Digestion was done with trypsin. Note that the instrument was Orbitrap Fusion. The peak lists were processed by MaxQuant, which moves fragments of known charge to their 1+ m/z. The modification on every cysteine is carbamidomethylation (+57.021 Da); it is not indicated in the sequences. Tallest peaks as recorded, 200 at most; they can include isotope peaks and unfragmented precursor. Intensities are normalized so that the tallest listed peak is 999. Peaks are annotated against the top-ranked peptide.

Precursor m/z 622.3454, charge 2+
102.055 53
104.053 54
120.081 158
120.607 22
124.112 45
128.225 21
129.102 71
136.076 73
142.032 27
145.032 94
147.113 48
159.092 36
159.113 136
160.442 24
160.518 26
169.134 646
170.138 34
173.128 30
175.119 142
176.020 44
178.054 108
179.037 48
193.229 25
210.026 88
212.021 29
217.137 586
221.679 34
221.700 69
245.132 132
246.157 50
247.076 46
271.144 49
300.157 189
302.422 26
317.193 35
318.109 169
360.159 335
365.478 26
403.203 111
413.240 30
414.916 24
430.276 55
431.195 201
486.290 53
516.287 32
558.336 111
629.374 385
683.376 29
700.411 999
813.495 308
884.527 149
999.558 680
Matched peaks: 175.119 y1, 246.157 y2, 317.193 y3, 430.276 y4, 558.336 y5, 629.374 y6, 700.411 y7, 813.495 y8, 884.527 y9, 999.558 y10, 245.132 b2, 360.159 b3, 431.195 b4, 683.376 y7-17, 217.137 a2, 403.203 a4, 247.076 internal MD, 300.157 internal DAI, 318.109 internal MDA, 104.053 imm(M)
ID: LMDAIAAQLAAR
How sure: high
Chemical formula: C53H94N16O16S
Calculated mass: 1242.6754 Da
Mass error: +0.6 ppm
Bond coverage: 10 of 11
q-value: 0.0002